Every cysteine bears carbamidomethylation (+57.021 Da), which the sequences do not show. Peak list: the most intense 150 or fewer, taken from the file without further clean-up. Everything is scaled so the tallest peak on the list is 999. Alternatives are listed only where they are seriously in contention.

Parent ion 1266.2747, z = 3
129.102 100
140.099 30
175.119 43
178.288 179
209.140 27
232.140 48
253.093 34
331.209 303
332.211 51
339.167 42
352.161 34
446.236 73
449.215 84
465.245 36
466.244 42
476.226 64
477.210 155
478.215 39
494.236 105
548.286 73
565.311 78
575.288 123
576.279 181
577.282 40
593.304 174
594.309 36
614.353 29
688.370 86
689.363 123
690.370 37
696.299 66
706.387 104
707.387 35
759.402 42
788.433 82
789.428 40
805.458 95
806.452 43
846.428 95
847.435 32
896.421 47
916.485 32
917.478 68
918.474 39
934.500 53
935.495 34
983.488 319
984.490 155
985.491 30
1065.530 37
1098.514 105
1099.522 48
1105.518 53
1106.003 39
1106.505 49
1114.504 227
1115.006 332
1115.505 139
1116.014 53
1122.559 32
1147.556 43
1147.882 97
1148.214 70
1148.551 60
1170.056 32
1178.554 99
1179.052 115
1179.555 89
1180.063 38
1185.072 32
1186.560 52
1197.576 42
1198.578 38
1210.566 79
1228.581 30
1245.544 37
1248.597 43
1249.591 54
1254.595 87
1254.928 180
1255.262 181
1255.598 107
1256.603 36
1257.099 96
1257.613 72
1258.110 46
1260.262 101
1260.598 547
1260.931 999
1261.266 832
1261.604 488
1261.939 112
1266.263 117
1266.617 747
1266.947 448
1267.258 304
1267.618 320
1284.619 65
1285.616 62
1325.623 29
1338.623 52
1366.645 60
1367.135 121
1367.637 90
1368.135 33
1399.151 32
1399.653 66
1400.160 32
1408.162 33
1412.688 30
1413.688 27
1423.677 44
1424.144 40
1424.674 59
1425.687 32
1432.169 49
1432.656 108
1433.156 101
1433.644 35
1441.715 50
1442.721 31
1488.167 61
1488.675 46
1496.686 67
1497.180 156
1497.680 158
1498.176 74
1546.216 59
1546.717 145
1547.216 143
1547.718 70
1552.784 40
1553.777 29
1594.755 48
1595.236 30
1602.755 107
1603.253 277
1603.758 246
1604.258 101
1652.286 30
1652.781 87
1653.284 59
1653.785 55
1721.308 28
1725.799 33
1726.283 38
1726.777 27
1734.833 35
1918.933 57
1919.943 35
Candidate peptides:
1. QLDHVLVEMGYGVKPGEQSSTEQSVDHSALEDVGR	99%
PTMs: none | Molecular formula: C160H254N46O59S | Calculated mass: 3795.8010 Da | Precursor mass error: +0.3 ppm | Protein: Tudor domain-containing protein 1 (Tdrd1, Q99MV1) | Species: Mus musculus | Measured neutral mass: 3795.802 Da | Order taken from the database: Q1-D3, Y11-V13, P15-E22, L30-E31
Marked peaks: 175.119 y1, 232.140 y2, 253.093 int(DH), 331.209 y3, 332.211 y3 iso1, 339.167 b3-18, 352.161 int(DHV), 446.236 y4, 465.245 int(LDHV), 466.244 a4, 476.226 b4-18, 477.210 b4-17, 478.215 b4-17 iso1, 494.236 b4, 565.311 a5, 576.279 b5-17, 577.282 b5-17 iso1, 593.304 b5, 594.309 b5 iso1, 688.370 y6, 689.363 b6-17, 690.370 b6-17 iso1, 706.387 b6, 707.387 b6 iso1, 759.402 y7, 788.433 b7-17, 805.458 b7, 846.428 y8, 847.435 y8 iso1, 916.485 b8-18, 917.478 b8-17, 918.474 b8-17 iso1, 934.500 b8, 935.495 b8 iso1, 983.488 y9, 984.490 y9 iso1, 985.491 y9 iso2, 1065.530 b9, 1098.514 y10, 1099.522 y10 iso1, 1106.003 y21-17^2+, 1106.505 y21-17^2+ iso1, 1114.504 y21^2+, 1115.006 y21^2+ iso1, 1115.505 y21^2+ iso2, 1116.014 y21^2+ iso3, 1122.559 b10, 1147.556 y32^3+, 1147.882 y32^3+ iso1, 1148.214 y32^3+ iso2, 1148.551 y32^3+ iso3, 1178.554 y22^2+, 1179.052 y22^2+ iso1, 1179.555 y22^2+ iso2, 1180.063 y22^2+ iso3, 1197.576 y11, 1198.578 y11 iso1, 1248.597 b23-17^2+, 1257.099 b23^2+, 1260.262 precursor-18^3+, 1260.598 precursor-17^3+, 1260.931 precursor-17^3+ iso1, 1261.266 precursor-17^3+ iso2, 1261.604 precursor-17^3+ iso3, 1284.619 y12, 1285.616 y12 iso1, 1325.623 b12-17, 1366.645 y26^2+, 1367.135 y26^2+ iso1, 1367.637 y26^2+ iso2, 1368.135 y26^2+ iso3, 1412.688 y13, 1413.688 y13 iso1, 1424.674 b13-17, 1425.687 b13-17 iso1, 1432.169 y27^2+, 1441.715 b13, 1442.721 b13 iso1, 1488.167 y28-17^2+, 1488.675 y28-17^2+ iso1, 1496.686 y28^2+, 1497.180 y28^2+ iso1, 1497.680 y28^2+ iso2, 1498.176 y28^2+ iso3, 1546.216 y29^2+, 1546.717 b29-17^2+, 1547.216 b29-17^2+ iso1, 1547.718 b29-17^2+ iso2, 1552.784 b14-17, 1553.777 b14-17 iso1, 1602.755 y30^2+, 1603.253 b30-17^2+, 1603.758 b30-17^2+ iso1, 1604.258 b30-17^2+ iso2, 1652.286 y31^2+, 1652.781 y31^2+ iso1, 1653.284 y31^2+ iso2, 1653.785 y31^2+ iso3

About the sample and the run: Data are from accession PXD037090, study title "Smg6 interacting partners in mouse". Organism(s): Mus musculus. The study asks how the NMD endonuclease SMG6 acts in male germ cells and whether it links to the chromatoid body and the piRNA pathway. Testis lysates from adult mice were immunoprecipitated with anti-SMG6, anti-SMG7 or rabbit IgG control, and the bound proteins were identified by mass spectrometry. Experimental condition: material: chromatoid body from testis; genotype: control (Smg6 floxed, Ngn3-Cre negative); extract: DDX4 immunoprecipitation (chromatoid body isolation). Digestion enzyme: trypsin. Which instrument and fragmentation? LTQ Orbitrap Elite and HCD.